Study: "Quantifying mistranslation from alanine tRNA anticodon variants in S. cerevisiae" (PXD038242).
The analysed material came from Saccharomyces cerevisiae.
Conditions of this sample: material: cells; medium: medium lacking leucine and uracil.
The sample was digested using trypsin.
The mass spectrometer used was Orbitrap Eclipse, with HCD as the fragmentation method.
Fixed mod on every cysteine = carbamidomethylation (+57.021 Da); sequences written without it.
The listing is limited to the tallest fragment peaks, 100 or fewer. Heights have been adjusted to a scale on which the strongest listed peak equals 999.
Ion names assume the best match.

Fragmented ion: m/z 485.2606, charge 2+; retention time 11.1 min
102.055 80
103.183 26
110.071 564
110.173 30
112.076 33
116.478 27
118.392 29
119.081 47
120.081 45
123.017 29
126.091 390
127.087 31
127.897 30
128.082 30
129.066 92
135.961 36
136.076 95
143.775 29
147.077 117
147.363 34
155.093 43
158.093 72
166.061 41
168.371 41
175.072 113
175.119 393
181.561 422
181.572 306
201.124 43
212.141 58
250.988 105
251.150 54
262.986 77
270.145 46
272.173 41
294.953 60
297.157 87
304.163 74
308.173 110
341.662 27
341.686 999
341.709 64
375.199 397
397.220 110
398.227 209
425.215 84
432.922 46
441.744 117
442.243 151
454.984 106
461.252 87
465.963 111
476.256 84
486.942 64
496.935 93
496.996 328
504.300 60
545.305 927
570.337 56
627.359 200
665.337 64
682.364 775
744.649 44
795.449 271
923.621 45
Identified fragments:
175.119 y1
304.163 y2
375.199 y3
545.305 y4
682.364 y5
341.686 y5(2+)
795.449 y6
398.227 y6(2+)
441.744 y7(2+)
175.072 b2
425.215 b4
158.093 y1-NH3
665.337 y5-NH3
270.145 b3-H2O
147.077 a2
397.220 a4
476.256 prec-H2O(2+)
201.124 internal SL
251.150 internal LH
308.173 internal HK(+42.01)
102.055 imm. E
110.071 imm. H
126.091 imm. K(ac)-NH3
Candidate: SSLHK(+42.01)AER
Confidence in the match: 99%
Lower-ranked matches: nothing close
Molecular formula: C40H68N14O14; Monoisotopic mass: 968.5039 Da; Backbone bonds with an ion: 7 of 7; Source protein: Tryptophan synthase (TRP5, P00931); Protein positions: 353-360; Precursor neutral mass: 968.507 Da; Peptide ends: one end was not made by the enzyme